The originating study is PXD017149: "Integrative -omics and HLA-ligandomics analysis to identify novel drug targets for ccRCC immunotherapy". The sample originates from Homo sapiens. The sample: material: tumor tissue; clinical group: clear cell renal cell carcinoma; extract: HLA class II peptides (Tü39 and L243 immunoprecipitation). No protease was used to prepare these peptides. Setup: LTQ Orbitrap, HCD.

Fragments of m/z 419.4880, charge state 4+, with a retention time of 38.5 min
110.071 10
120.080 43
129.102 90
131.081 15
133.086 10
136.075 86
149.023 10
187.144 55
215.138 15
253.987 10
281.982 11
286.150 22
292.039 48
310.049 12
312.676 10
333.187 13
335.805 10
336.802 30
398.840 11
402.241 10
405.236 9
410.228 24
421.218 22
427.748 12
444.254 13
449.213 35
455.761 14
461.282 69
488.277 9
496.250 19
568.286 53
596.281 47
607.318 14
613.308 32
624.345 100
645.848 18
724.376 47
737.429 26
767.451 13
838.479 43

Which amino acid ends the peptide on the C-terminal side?
K, that is, lysine.

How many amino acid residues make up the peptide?
It contains 13 residues.

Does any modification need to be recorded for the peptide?
No.

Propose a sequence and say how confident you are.
REYFKITLYGRTK, very strong, 99%

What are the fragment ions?
  461.282 y4
  624.345 y5
  312.676 y5^2
  737.429 y6
  838.479 y7
  286.150 b2
  449.213 b3
  596.281 b4
  724.376 b5
  129.102 y1-H2O
  444.254 y4-NH3
  607.318 y5-NH3
  410.228 b6-H2O^2
  421.218 a3
  568.286 a4
  187.144 internal IT-CO
  215.138 internal IT
  120.080 immonium F
  136.075 immonium Y

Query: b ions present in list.
b2, b3, b4 and b5.

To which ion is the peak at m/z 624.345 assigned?
The signal at m/z 624.345 corresponds to y5, namely the last 5 residues (YGRTK), charge 1+.